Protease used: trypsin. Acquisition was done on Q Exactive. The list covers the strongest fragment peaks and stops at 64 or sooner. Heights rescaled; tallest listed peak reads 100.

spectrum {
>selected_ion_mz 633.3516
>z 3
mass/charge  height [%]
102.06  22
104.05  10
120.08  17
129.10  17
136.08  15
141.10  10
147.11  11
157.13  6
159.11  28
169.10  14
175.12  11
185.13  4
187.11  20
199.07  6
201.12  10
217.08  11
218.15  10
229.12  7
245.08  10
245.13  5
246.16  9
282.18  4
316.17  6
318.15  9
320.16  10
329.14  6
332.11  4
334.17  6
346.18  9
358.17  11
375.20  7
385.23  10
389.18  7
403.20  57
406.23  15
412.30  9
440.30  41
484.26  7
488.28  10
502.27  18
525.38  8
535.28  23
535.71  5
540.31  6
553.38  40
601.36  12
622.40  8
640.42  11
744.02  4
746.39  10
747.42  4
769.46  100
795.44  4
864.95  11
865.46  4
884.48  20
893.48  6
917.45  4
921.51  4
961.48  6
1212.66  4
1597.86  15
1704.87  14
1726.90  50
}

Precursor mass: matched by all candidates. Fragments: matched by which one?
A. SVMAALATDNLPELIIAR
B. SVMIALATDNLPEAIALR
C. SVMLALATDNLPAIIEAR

Answer: C

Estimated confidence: 99%
Marked peaks: [(175.12, "y1+"), (246.16, "y2+"), (375.20, "y3+"), (488.28, "y4+"), (601.36, "y5+"), (769.46, "y7+"), (385.23, "y7++"), (1212.66, "y11+"), (187.11, "b2+"), (318.15, "b3+"), (502.27, "b5+"), (358.17, "y3-NH3+"), (169.10, "b2-H2O+"), (484.26, "b5-H2O+"), (159.11, "a2+"), (316.17, "int. MLA"), (102.06, "immonium E"), (104.05, "immonium M")]